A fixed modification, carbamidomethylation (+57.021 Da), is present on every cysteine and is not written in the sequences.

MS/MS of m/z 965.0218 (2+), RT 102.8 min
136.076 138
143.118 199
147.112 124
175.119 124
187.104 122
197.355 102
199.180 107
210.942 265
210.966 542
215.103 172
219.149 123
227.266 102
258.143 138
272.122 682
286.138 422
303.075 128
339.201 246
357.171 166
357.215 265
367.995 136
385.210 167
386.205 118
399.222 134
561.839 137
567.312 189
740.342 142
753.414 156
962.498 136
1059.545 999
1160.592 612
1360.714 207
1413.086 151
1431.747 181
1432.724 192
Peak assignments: y1 = 147.11, a2 = 187.10, b2 = 215.10, internal-KE = 258.14, b3 = 272.12, internal-DGI = 286.14, a4 = 357.22, b4 = 385.21, internal-DGIL = 399.22, y8 = 962.50, y9 = 1059.55, y10 = 1160.59, y12 = 1360.71, y13 = 1431.75
Top hit: VDGILASITPGLKEDLCK
Certainty: confident, 99%
Mods: only the fixed ones; Formula: C84H145N21O28S; Share of listed intensity explained: 56%; Cleavages seen: 9 of 17; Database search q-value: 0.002; Measured neutral mass: 1928.029 Da

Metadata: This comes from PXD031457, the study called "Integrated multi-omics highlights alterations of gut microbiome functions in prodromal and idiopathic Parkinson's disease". The peptides come from proteins digested with trypsin. The mass spectrometer used for acquisition was Q Exactive HF.